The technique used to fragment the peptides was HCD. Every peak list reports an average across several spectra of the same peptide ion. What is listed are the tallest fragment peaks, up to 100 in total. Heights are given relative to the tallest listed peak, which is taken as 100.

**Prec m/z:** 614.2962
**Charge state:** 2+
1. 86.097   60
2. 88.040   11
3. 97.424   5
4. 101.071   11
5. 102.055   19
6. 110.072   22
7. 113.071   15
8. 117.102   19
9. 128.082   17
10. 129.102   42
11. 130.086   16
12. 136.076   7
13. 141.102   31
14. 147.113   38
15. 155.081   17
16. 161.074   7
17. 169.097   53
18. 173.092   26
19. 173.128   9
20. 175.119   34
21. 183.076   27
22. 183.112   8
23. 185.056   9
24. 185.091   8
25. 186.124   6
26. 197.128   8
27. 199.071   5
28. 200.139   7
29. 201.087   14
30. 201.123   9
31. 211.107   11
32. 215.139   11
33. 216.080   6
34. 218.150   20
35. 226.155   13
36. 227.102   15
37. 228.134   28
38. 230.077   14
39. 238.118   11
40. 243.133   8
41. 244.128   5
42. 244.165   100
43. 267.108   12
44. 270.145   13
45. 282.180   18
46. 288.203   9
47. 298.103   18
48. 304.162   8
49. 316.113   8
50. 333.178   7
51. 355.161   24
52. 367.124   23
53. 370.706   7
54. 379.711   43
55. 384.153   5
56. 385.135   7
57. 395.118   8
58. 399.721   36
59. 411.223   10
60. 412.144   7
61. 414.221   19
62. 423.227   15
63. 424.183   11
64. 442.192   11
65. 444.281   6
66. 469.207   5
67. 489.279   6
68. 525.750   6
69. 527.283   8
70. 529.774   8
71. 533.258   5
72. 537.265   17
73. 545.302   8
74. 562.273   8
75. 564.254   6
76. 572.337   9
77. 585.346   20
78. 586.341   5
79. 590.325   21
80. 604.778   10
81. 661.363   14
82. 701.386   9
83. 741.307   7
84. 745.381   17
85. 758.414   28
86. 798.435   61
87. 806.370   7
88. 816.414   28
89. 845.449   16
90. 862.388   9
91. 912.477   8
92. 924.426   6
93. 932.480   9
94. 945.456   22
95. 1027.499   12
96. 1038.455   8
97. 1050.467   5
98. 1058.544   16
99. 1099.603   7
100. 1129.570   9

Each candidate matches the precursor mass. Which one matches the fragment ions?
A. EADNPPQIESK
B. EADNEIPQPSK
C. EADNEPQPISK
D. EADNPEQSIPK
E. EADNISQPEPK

EADNPEQSIPK, candidate D. The counts of b and y ions that match are 8 for A, 7 for B, 9 for C, 11 for D and 8 for E.

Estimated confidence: 99%
Peaks accounted for: 86.097 -> immonium L/I; 88.040 -> immonium D; 101.071 -> immonium Q; 102.055 -> a1; 129.102 -> y1-H2O; 130.086 -> y1-NH3; 147.113 -> y1; 173.092 -> a2; 183.076 -> b2-H2O; 201.087 -> b2; 226.155 -> y2-H2O; 244.165 -> y2; 298.103 -> b3-H2O; 316.113 -> b3; 355.161 -> int. PEQ; 399.721 -> y7^2+; 412.144 -> b4-H2O; 442.192 -> int. PEQS; 444.281 -> y4; 469.207 -> int. NPEQ; 572.337 -> y5; 701.386 -> y6; 798.435 -> y7; 912.477 -> y8; 1027.499 -> y9